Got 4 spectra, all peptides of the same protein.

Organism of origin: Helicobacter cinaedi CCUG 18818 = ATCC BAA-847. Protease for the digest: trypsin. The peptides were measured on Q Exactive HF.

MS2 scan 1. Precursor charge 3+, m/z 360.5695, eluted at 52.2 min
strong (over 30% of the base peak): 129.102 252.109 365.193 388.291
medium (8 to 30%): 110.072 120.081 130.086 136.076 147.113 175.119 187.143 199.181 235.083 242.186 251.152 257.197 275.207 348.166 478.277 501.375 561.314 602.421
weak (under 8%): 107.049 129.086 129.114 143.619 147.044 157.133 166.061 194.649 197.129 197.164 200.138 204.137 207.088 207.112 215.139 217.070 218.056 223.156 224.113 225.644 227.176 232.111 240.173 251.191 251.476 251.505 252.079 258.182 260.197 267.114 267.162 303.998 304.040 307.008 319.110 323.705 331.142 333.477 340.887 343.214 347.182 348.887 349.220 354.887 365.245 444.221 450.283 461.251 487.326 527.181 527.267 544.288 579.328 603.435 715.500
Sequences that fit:
- NHLLTLLKK, probability 0.99
Fragment annotation: 129.102: y1-H2O, 365.193: b3, 252.109: b2, 388.291: y3, 275.207: y2, 147.113: y1, 235.083: b2-NH3, 110.072: imm(H), 242.186: internal LK, 478.277: b4, 501.375: y4, 199.181: internal LL-CO, 130.086: y1-NH3, 561.314: b5-H2O, 348.166: b3-NH3, 602.421: y5, 251.152: internal HL, 187.143: internal LT-CO, 257.197: y2-H2O, 579.328: b5, 347.182: b3-H2O, 215.139: internal LT, 461.251: b4-NH3, 227.176: internal LL, 251.191: y4²⁺, 258.182: y2-NH3, 223.156: internal HL-CO, 450.283: a4, 715.500: y6, 224.113: a2, 194.649: y3²⁺, 197.129: internal LT-H2O

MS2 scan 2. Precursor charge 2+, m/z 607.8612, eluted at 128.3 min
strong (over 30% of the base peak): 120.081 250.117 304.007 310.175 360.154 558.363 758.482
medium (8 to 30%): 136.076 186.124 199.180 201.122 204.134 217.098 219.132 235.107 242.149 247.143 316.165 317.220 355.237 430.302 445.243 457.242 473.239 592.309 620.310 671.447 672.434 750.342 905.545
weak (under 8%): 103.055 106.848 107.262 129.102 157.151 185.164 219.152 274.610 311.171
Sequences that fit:
- (-17.03)-QVVFSIGALLGK, probability 0.99
Fragment annotation: 120.081: imm(F), 758.482: y8, 558.363: y6, 310.175: b3, 204.134: y2, 317.220: y3, 671.447: y7, 905.545: y9, 247.143: internal VF, 242.149: internal IGA, 430.302: y4, 235.107: internal FS, 457.242: b4, 217.098: internal FS-H2O, 186.124: y2-H2O, 355.237: internal IGAL, 201.122: internal SI, 129.102: y1-H2O

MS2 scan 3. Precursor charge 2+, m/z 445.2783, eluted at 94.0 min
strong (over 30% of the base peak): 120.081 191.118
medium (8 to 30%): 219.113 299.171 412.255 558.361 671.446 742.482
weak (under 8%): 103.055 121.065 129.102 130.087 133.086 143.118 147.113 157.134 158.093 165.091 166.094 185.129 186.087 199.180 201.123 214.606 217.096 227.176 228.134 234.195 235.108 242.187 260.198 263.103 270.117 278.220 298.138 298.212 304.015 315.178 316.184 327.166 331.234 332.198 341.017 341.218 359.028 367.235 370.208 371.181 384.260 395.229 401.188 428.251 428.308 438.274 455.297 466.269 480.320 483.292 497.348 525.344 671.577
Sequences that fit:
- FALINALK, probability 0.99
Fragment annotation: 120.081: imm(F), 191.118: a2, 671.446: y6, 299.171: internal INA, 219.113: b2, 412.255: internal ALIN, 742.482: y7, 558.361: y5, 341.218: internal LIN, 331.234: y3, 260.198: y2, 147.113: y1, 199.180: internal LI-CO, 186.087: internal NA, 228.134: internal IN, 129.102: y1-H2O, 428.251: y4-NH3, 227.176: internal LI, 130.087: y1-NH3, 157.134: internal AL-CO, 185.129: internal AL, 332.198: b3, 158.093: internal NA-CO, 242.187: y2-H2O, 298.212: internal ALI

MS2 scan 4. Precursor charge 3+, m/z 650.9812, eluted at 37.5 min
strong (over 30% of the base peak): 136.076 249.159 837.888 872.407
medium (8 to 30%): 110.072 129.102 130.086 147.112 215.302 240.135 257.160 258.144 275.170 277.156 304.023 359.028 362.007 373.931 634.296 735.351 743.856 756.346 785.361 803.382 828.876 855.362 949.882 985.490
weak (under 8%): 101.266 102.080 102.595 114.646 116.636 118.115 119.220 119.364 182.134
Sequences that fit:
- LYSTDEEKIHTTEEQK, probability 0.99
Fragment annotation: 136.076: imm(Y), 249.159: a2, 837.888: y14²⁺, 872.407: y7, 129.102: y1-H2O, 985.490: y8, 735.351: y6, 634.296: y5, 258.144: y2-NH3, 828.876: y14-H2O²⁺, 275.170: y2, 743.856: y12²⁺, 277.156: b2, 785.361: y13-H2O²⁺, 257.160: y2-H2O, 130.086: y1-NH3, 147.112: y1, 110.072: imm(H)

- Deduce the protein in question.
  Phosphoglucomutase/phosphomannomutase, alpha/beta/alpha domain II (glmM_1, A0AAI8MLR7).

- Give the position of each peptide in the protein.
  QVVFSIGALLGK (21-32), LYSTDEEKIHTTEEQK (382-397), FALINALK (398-405), NHLLTLLKK (464-472).

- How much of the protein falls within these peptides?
  Coverage by residue: 45 of 481 (9%).